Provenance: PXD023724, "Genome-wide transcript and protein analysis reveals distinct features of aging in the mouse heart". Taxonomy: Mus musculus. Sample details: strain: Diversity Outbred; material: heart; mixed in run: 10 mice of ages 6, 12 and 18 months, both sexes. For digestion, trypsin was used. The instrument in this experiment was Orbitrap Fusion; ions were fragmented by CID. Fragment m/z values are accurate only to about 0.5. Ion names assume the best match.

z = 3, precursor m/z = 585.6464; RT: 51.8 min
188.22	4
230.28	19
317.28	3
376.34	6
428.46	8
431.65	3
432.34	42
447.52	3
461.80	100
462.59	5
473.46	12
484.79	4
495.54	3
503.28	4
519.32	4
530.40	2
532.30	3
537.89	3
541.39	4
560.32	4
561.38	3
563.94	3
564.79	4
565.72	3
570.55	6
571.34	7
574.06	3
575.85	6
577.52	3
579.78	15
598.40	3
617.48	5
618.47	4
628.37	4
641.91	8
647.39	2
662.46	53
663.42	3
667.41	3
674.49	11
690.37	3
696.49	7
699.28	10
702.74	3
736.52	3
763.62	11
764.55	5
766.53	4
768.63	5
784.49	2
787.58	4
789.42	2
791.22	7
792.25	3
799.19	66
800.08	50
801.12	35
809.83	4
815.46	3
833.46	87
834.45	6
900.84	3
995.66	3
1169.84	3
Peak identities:
317.28 b1
376.34 y1
428.46 b6++
432.34 b2
473.46 y2
484.79 b7++
503.28 b3
519.32 y8++
541.39 b8++
579.78 parent-H2O+++
598.40 b10++
641.91 b11++
662.46 y11++
674.49 y5
787.58 y6
Best match: [TMT6plex]-SDANTDLIGGSPK[TMT6plex] with a sodium ion in place of a proton (+21.982 Da); the site is not settled
Conf.: 0.90
Close rivals: none
Organism: Mus musculus
Measured neutral mass: 1753.917 Da